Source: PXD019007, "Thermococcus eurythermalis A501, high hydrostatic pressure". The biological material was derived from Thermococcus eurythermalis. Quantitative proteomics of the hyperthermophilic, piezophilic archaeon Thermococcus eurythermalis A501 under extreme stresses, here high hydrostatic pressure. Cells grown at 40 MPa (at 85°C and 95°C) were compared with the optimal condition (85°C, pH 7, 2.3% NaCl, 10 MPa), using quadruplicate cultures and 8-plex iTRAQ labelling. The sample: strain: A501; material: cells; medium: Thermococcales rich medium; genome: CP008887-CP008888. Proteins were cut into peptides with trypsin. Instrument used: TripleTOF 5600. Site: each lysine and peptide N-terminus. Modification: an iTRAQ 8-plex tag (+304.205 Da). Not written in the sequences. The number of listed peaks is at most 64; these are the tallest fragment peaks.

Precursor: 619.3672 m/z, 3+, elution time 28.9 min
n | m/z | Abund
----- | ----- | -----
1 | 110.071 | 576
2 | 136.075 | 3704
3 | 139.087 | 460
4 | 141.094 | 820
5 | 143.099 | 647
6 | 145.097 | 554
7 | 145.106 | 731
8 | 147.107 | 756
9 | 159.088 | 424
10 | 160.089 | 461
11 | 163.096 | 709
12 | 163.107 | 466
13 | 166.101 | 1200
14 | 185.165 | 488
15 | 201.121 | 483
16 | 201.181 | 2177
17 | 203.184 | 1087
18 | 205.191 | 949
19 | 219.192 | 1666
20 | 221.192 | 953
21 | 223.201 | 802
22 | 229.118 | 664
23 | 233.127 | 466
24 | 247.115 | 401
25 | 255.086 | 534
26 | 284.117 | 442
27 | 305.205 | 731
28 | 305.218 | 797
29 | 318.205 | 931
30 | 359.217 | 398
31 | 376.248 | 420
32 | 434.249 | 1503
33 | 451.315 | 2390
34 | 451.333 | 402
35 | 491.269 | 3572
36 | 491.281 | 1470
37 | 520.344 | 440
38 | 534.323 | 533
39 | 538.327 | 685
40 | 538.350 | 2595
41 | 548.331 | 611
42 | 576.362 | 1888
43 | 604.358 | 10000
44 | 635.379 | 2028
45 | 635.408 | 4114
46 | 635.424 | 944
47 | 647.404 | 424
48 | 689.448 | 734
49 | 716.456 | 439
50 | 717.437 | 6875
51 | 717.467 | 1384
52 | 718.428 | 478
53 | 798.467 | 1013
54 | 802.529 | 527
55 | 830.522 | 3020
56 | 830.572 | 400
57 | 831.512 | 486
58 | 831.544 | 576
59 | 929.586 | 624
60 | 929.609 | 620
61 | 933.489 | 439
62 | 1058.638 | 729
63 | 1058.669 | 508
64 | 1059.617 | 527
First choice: EGIILVEYPSK
Estimated probability: 99%
Modified residues: only the fixed ones | Molecular formula: C72[13C]14H142N18[15N]2O24 | Theoretical neutral mass: 1855.0916 Da | Error: -6.4 ppm | Bond coverage: 10 of 10 | Protein match: Uncharacterized protein (TEU_02860, A0A097QSD5) | Protein positions: 13-23 | Taxon: Thermococcus eurythermalis | Observed mass: 1855.080 Da | Order not shown by the fragments: none
Fragment ions: 451.315 -> y1 | 538.350 -> y2 | 635.408 -> y3 | 318.205 -> y3²⁺ | 798.467 -> y4 | 434.249 -> b1 | 491.281 -> b2 | 604.358 -> b3 | 717.437 -> b4 | 830.522 -> b5 | 929.609 -> b6 | 1058.638 -> b7 | 520.344 -> y2-H2O | 576.362 -> a3 | 689.448 -> a4 | 802.529 -> a5 | 229.118 -> int(VE) | 136.075 -> immonium Y